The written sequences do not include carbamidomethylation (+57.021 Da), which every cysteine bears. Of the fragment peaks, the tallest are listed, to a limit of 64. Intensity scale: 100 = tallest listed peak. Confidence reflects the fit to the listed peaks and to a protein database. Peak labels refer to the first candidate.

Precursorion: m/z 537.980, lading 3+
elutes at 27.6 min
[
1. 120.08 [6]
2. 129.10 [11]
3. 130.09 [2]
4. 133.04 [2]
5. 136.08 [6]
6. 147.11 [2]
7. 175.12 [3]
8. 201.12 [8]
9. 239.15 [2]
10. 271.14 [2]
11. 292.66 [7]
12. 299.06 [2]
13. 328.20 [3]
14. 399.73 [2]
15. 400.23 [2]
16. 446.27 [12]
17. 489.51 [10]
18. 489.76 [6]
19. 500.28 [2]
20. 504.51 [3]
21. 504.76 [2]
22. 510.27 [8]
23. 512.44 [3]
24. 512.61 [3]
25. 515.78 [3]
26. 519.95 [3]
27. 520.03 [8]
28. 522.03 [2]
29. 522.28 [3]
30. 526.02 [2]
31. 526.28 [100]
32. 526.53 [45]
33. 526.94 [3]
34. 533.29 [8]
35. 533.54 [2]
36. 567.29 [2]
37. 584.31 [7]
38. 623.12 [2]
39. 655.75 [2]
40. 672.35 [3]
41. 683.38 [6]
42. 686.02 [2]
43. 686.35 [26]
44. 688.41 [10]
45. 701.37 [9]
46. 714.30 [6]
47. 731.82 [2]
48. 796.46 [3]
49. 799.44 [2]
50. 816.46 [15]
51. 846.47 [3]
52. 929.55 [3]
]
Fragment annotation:
175.12 y1
446.27 y4
688.41 y5
816.46 y6
929.55 y7
328.20 b3
584.31 b5
292.66 b5++
683.38 b6
796.46 b7
799.44 y6-NH3
399.73 y6-H2O++
400.23 y6-NH3++
239.15 b2-H2O
120.08 b2-H2O++
567.29 b5-NH3
Possible identities:
* KQAQQVIQK[GG]GITR - 99%
Modifications: a diglycine remnant of ubiquitin on K9 | Molecular formula: C68H122N24O21 | Calculated monoisotopic mass: 1610.9216 Da | Explained intensity: 22% | Bond coverage: 7 of 12 | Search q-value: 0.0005 | Protein's organism: Mus musculus

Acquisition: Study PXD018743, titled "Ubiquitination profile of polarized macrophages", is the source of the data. Organism(s): Mus musculus. Experimental condition: material: macrophages; treatment: vehicle (PBS); extract: K-ε-GG ubiquitin remnant peptide enrichment. Protease for the digest: trypsin. Instrument: Q Exactive, HCD.